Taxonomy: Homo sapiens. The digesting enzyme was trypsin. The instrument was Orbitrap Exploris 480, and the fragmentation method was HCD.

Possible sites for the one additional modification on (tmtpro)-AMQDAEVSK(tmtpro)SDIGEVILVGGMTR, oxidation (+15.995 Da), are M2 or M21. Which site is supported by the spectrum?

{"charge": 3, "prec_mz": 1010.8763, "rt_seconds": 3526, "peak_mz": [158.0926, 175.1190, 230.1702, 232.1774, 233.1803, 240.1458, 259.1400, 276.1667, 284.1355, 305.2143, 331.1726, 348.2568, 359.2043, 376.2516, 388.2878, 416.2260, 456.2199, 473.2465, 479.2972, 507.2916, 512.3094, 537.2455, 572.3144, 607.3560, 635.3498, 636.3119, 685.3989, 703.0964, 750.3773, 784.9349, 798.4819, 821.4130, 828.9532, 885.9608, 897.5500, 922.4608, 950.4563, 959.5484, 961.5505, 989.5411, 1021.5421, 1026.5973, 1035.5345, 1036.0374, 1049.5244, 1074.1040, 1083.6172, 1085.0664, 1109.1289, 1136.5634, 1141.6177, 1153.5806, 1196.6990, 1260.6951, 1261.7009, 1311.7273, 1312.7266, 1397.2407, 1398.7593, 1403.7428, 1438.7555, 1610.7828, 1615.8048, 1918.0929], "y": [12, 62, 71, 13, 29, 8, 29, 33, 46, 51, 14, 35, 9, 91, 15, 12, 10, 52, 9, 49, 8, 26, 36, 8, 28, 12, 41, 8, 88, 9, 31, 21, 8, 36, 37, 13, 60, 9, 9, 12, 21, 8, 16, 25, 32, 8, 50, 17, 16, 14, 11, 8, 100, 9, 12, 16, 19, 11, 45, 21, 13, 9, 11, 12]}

M21 carries the modification: (tmtpro)-AMQDAEVSK(tmtpro)SDIGEVILVGGM(ox)TR. A modification at M21 accounts for b2 at 507.2916, b4 at 750.3773 and b6 at 950.4563, whereas one at M2 does not.

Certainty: confident, 99%
Interpreted peaks: {"158.0926": "y1-NH3", "175.1190": "y1", "259.1400": "y2-NH3", "276.1667": "y2", "305.2143": "tag ion", "348.2568": "a1", "359.2043": "y3-CH4SO", "376.2516": "b1", "416.2260": "y4-CH4SO", "473.2465": "y5-CH4SO", "479.2972": "a2", "507.2916": "b2", "537.2455": "y5", "572.3144": "y6-CH4SO", "607.3560": "a3", "635.3498": "b3", "636.3119": "y6", "685.3989": "y7-CH4SO", "750.3773": "b4", "784.9349": "b9²⁺", "798.4819": "y8-CH4SO", "821.4130": "b5", "885.9608": "b11²⁺", "897.5500": "y9-CH4SO", "922.4608": "a6", "950.4563": "b6", "961.5505": "y9", "989.5411": "precursor-CH4SO³⁺", "1026.5973": "y10-CH4SO", "1035.5345": "b14²⁺", "1036.0374": "b14²⁺ M+1", "1049.5244": "b7", "1083.6172": "y11-CH4SO", "1085.0664": "b15²⁺", "1136.5634": "b8", "1141.6177": "b16²⁺", "1196.6990": "y12-CH4SO", "1260.6951": "y12", "1261.7009": "y12 M+1", "1311.7273": "y13-CH4SO", "1312.7266": "y13-CH4SO M+1", "1398.7593": "y14-CH4SO", "1918.0929": "y16-CH4SO"}